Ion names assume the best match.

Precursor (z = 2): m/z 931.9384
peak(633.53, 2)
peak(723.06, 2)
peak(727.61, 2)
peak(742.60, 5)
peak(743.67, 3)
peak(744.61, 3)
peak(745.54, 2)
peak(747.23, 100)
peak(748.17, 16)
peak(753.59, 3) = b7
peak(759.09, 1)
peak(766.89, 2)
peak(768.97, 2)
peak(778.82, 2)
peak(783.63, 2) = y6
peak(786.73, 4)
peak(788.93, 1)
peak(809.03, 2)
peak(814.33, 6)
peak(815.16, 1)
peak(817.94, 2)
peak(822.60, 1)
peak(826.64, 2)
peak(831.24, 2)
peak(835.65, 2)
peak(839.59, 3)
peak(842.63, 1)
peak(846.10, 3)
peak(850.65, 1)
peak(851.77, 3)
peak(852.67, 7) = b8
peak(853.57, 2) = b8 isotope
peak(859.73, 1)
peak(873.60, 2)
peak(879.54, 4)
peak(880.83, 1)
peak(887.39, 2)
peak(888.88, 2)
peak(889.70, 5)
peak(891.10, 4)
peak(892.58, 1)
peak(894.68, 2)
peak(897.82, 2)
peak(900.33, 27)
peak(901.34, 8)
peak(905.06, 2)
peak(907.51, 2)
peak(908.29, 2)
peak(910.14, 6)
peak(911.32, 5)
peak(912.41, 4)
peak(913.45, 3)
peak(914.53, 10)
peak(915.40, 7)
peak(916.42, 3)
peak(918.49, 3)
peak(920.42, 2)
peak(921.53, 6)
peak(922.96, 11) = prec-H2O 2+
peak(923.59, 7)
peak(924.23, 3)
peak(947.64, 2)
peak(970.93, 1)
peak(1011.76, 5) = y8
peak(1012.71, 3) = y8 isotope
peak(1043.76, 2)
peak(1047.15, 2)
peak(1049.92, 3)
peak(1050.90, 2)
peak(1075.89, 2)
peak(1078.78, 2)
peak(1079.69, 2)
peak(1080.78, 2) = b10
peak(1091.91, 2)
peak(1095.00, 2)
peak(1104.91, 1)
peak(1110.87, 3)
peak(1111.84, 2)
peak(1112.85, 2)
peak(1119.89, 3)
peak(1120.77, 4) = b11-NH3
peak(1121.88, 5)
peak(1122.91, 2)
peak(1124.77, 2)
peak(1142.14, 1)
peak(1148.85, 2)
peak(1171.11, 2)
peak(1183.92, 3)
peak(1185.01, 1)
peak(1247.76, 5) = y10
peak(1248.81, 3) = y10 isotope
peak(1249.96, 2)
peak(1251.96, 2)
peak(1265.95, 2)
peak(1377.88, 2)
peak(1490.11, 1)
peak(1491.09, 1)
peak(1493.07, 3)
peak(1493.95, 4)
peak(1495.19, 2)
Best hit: SAENTLHVVEGM(ox)QFER
Est. probability: 90%
Other candidates: nothing close
Modifications: oxidation on M12
Explained intensity: 11%
Observed mass: 1861.862 Da

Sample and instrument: The sample was sourced from Selaginella moellendorffii. Proteins were subjected to digestion with trypsin. Acquisition instrument: Orbitrap Fusion Lumos. Fragment m/z values are accurate only to about 0.5.